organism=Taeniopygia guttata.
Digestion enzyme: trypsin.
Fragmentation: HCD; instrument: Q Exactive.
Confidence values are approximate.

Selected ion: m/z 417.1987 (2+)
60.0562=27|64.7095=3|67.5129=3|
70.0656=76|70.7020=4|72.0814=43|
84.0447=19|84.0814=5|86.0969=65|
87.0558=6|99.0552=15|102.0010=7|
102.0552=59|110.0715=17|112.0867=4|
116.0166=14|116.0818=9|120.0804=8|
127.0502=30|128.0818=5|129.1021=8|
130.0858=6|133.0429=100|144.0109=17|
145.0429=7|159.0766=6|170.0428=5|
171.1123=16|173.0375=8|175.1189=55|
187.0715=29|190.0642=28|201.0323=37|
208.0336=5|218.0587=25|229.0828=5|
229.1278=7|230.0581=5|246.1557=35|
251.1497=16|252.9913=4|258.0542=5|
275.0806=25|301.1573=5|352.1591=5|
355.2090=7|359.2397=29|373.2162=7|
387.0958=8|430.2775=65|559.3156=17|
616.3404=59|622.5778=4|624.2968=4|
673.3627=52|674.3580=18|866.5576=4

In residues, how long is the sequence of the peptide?
Number of residues: 8.

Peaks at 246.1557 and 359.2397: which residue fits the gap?
For a gap of 113.0840, the match is leucine or isoleucine (L/I), with residue mass 113.0841.

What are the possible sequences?
C[+57.0215]GGEALAR (99%)

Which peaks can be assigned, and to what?
immonium E-H2O (84.0447), immonium L/I (86.0969), immonium E (102.0552), immonium R-NH3 (112.0867), a1 (133.0429), internal GE-CO (159.0766), y1 (175.1189), internal GE (187.0715), a2 (190.0642), b2 (218.0587), y2-NH3 (229.1278), y2 (246.1557), b3 (275.0806), y3 (359.2397), y4 (430.2775), y5 (559.3156), y6 (616.3404), y7 (673.3627)

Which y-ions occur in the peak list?
y1, y2, y3, y4, y5, y6 and y7.

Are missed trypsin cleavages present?
Missed sites: 0.

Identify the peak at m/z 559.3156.
The peak at m/z 559.3156 is assigned to y5, which represents the last 5 residues (EALAR), charge 1+.

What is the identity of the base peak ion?
m/z 133.0429 is assigned as a1, that is, the first residue (C), charge 1+, minus CO.